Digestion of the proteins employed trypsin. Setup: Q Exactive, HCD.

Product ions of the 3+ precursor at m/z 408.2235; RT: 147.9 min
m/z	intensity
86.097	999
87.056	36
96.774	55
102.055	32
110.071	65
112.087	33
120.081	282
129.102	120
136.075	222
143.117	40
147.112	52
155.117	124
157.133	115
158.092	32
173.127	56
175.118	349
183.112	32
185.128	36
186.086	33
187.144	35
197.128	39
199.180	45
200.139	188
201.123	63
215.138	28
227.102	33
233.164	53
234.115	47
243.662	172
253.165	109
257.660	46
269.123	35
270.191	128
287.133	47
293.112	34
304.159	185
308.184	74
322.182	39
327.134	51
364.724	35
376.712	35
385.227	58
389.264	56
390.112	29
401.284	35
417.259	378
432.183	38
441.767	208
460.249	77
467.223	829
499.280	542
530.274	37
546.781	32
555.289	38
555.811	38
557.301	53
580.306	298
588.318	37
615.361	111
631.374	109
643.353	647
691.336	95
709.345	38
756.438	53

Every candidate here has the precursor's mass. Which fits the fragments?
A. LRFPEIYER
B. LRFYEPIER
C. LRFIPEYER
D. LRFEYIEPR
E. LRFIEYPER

Which one? A, LRFPEIYER.

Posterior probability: 99%
Fragment matches:
L/I immonium: 86.097
E immonium: 102.055
R-NH3 immonium: 112.087
F immonium: 120.081
Y immonium: 136.075
y1-NH3+: 158.092
y1+: 175.118
internal PE: 227.102
y3++: 234.115
b2-NH3+: 253.165
b4++: 257.660
b2+: 270.191
y2-NH3+: 287.133
internal YE: 293.112
y2+: 304.159
b5++: 322.182
a3+: 389.264
b3+: 417.259
b7++: 460.249
y3+: 467.223
y8-NH3++: 546.781
y8++: 555.289
y4+: 580.306
a5+: 615.361
b5+: 643.353
y5-H2O+: 691.336
y5+: 709.345
b6+: 756.438